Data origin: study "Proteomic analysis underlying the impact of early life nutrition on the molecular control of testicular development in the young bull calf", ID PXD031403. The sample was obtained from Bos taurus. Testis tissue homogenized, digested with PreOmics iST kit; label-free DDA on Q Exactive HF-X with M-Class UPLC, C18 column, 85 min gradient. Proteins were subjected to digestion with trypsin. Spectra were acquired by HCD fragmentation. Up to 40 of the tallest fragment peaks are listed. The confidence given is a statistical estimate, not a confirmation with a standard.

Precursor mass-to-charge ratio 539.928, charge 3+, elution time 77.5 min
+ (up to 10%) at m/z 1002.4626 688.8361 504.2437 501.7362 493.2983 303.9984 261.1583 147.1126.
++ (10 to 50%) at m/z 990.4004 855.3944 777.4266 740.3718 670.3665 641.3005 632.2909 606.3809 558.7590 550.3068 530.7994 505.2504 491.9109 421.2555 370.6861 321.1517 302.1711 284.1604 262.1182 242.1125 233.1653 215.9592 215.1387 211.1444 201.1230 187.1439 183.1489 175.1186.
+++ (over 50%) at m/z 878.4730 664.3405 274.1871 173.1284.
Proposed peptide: SGPLFNFDVHDDVR, probability 0.99
Chemical formula: C72H104N20O23; Calculated monoisotopic mass: 1616.7583 Da; Explained intensity: 28%; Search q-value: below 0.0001; Protein's organism: Bos taurus; Order not shown by the fragments: S1-G2
Fragment ions: y1 175.1186 | b3 242.1125 | y2 274.1871 | y5^2 321.1517 | y6^2 370.6861 | y12^3 491.9109 | y8^2 501.7362 | y4 504.2437 | y9^2 558.7590 | y10^2 632.2909 | y5 641.3005 | y11^2 688.8361 | y6 740.3718 | y7 855.3944 | y8 1002.4626
Another precursor seems to contribute: SLTLNEVFR/2 at m/z 539.80, with b2 201.1230 | b3 302.1711 | y3 421.2555 | y5 664.3405 | y6 777.4266 | y7 878.4730